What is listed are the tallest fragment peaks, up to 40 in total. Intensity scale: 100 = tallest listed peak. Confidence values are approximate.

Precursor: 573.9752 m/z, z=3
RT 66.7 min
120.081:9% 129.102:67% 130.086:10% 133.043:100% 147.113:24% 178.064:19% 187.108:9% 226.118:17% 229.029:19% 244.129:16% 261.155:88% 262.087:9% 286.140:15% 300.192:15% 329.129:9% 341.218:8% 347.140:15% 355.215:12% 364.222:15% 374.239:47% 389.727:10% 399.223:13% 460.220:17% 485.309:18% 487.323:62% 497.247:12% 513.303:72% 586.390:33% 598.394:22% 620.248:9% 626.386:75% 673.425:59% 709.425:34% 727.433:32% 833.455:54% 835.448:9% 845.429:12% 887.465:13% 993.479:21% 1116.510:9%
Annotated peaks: 147.11 [y1], 261.16 [y2], 374.24 [y3], 487.32 [y4], 586.39 [y5], 673.43 [y6], 833.46 [y7], 993.48 [y8], 497.25 [y8^2], 513.30 [b5], 626.39 [b6], 727.43 [b7], 364.22 [b7^2], 887.47 [b8], 129.10 [y1-H2O], 130.09 [y1-NH3], 244.13 [y2-NH3], 709.43 [b7-H2O], 355.22 [b7-H2O^2], 1116.51 [b10-H2O], 485.31 [a5], 598.39 [a6], 187.11 [internal SV], 262.09 [internal TC[Carbamidomethyl]], 286.14 [internal DGL], 300.19 [internal SVL], 329.13 [internal C[Carbamidomethyl]SV-H2O], 341.22 [internal LIN], 347.14 [internal C[Carbamidomethyl]SV], 399.22 [internal DGLL], 460.22 [internal C[Carbamidomethyl]SVL], 133.04 [immonium C(cam)]
Proposed peptides: {"KVDGLLTC[Carbamidomethyl]C[Carbamidomethyl]SVLINK": "confident, 99%"}
Monoisotopic mass: 1718.9059 Da
Explained intensity: 91%
Backbone bonds with an ion: 10 of 14
From protein: N(G),N(G)-dimethylarginine dimethylaminohydrolase 1 (DDAH1, O94760)
Observed mass: 1718.904 Da
Order not shown by the fragments: K1-L5

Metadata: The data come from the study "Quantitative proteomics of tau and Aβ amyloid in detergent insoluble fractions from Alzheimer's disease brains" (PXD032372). Sample organism: Homo sapiens. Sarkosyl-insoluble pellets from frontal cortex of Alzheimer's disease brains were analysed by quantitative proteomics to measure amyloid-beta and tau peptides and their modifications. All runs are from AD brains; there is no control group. Conditions of this sample: material: frontal cortex; clinical group: Alzheimer's disease. enzyme=Lys-N. Acquisition: HCD on Orbitrap Eclipse.